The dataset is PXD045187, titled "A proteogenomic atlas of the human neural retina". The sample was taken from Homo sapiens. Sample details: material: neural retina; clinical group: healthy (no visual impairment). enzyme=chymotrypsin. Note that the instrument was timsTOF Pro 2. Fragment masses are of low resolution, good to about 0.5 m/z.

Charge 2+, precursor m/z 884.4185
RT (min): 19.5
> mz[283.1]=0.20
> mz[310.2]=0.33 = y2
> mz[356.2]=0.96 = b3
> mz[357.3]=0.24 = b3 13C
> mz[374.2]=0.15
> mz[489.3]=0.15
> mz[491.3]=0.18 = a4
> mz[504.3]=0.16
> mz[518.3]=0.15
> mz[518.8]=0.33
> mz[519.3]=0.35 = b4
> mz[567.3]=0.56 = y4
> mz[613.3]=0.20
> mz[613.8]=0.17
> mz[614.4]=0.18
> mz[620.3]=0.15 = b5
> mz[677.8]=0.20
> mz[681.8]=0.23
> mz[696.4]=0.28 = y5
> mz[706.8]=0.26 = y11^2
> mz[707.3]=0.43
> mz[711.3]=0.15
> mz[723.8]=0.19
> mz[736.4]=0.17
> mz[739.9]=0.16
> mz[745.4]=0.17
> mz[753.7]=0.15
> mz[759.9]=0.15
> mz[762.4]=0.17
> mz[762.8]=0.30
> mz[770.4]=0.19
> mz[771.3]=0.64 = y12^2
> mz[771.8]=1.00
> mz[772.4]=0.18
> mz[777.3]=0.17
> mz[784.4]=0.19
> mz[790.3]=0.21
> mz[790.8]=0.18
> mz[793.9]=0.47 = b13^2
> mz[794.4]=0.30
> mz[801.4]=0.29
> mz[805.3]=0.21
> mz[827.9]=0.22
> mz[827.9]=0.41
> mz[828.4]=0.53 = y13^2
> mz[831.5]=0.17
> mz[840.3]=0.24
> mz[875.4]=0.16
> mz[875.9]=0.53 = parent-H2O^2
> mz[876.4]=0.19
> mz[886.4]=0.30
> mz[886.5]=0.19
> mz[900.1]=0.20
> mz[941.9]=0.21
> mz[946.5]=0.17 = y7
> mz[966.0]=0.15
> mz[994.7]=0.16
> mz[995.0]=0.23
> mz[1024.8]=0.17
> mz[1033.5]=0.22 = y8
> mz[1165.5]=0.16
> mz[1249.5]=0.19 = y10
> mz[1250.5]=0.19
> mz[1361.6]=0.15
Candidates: {"LLEYTDSSYEEKKY": 0.99}
Matched intensity: 36%
Backbone bonds with an ion: 11 of 13
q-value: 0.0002
Observed mass: 1766.822 Da